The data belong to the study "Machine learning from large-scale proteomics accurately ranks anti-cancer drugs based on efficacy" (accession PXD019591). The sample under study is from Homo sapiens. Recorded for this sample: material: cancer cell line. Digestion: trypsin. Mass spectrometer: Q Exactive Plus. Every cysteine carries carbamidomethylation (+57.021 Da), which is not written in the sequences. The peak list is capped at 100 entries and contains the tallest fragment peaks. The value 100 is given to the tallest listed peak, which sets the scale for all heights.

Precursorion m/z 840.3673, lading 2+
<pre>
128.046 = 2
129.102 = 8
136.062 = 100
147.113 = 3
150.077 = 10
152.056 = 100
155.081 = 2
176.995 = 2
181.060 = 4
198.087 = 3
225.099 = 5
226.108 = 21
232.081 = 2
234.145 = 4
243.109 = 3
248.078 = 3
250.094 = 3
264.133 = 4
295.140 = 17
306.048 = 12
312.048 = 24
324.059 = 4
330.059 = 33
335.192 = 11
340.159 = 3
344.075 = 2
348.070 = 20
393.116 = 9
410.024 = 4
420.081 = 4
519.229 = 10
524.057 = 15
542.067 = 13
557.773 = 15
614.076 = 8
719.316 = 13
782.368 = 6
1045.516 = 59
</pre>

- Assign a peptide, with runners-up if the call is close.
  #1 QNPQS(ph)PPQDSSVTSK | secure

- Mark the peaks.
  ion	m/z
y1-18	129.10
y1	147.11
b2-18	225.10
y2	234.15
b2	243.11
y3	335.19
b3	340.16
PQS(ph) internal	393.12
y11-98(2+)	557.77
y13(2+)	719.32
y10	1045.52

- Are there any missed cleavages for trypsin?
  None were missed.

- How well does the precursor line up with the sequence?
  Since the calculated m/z is 840.3673, the error works out to +0.1 ppm.